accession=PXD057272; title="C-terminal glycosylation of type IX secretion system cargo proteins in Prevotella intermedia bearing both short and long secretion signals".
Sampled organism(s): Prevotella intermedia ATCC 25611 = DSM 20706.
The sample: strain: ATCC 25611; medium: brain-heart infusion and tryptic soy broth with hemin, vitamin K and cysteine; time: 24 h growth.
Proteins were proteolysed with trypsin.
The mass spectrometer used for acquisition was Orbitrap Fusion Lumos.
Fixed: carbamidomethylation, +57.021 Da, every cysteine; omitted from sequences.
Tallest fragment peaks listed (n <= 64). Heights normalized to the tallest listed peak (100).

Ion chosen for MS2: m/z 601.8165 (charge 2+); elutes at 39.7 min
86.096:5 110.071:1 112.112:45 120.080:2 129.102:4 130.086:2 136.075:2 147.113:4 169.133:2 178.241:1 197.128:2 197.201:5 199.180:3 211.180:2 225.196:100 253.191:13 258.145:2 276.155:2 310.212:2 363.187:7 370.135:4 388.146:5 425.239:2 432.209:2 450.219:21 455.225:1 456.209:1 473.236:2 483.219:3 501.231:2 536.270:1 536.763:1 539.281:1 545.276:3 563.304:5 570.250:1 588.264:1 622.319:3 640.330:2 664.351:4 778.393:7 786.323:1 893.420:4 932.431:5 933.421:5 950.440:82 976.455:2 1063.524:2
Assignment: [+26.0157]-LIGDNTISSEK (0.75); else something else (0.25)
Observed mass: 1201.618 Da
What each peak is:
a2+ 225.196
y9+ 950.440
a1+ 112.112
y4+ 450.219
b2+ 253.191
y7+ 778.393
y3+ 363.187
y9-H2O+ 932.431
L/I immonium 86.096
y5+ 563.304
y9-NH3+ 933.421
internal-GDNT 388.146
y1+ 147.113
y8+ 893.420
y1-H2O+ 129.102
y6+ 664.351
b6-H2O+ 622.319
b6+ 640.330
y10+ 1063.524
y2+ 276.155
b4+ 425.239
y2-H2O+ 258.145
y4-H2O+ 432.209
b3+ 310.212
y1-NH3+ 130.086
b5+ 539.281